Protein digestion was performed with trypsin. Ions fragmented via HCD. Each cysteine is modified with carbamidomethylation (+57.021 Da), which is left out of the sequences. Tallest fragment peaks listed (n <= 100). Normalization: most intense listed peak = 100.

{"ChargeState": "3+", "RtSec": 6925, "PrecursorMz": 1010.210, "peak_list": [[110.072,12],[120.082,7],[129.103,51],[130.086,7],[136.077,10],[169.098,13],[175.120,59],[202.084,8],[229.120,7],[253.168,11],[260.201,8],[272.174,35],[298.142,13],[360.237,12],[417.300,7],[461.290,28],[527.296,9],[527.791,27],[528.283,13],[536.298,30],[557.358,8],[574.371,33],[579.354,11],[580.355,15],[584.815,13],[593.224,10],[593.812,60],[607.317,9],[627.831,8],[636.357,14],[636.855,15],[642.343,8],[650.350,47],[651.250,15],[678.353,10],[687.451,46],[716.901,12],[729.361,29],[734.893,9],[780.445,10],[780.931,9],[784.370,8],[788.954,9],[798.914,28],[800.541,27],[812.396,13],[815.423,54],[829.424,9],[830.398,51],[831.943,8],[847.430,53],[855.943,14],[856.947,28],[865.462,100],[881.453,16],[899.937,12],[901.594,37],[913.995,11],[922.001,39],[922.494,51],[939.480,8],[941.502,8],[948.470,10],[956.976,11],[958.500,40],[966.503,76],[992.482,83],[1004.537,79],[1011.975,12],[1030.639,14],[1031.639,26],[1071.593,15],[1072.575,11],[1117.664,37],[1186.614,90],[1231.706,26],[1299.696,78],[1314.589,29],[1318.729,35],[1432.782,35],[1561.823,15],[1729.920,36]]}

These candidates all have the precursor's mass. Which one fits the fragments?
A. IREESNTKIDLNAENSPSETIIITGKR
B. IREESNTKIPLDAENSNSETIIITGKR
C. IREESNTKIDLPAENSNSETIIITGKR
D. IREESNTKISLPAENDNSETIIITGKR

IREESNTKIDLPAENSNSETIIITGKR, candidate C. Counting the matched b and y ions gives 22 for A, 23 for B, 29 for C and 17 for D.

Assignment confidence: very high, 99%
Matched peaks:
- PA internal, 169.098
- y1, 175.120
- SN internal, 202.084
- ID internal, 229.120
- b2-17, 253.168
- PAE internal, 298.142
- y3, 360.237
- y4, 461.290
- b9-18^2+, 527.296
- b9-17^2+, 527.791
- b4, 528.283
- b9^2+, 536.298
- y5, 574.371
- b10-18^2+, 584.815
- b10^2+, 593.812
- b11^2+, 650.350
- y6, 687.451
- y13^2+, 716.901
- b6, 729.361
- b14^2+, 798.914
- y7, 800.541
- b7-18, 812.396
- b7, 830.398
- b15-17^2+, 847.430
- b15^2+, 855.943
- y16-17^2+, 856.947
- y16^2+, 865.462
- y8, 901.594
- y17^2+, 922.001
- b8, 958.500
- precursor-17^3+, 1004.537
- y9, 1030.639
- b9, 1071.593
- y10, 1117.664
- b10, 1186.614
- y11, 1231.706
- b11, 1299.696
- y12, 1318.729
- y13, 1432.782
- y14, 1561.823
- y16, 1729.920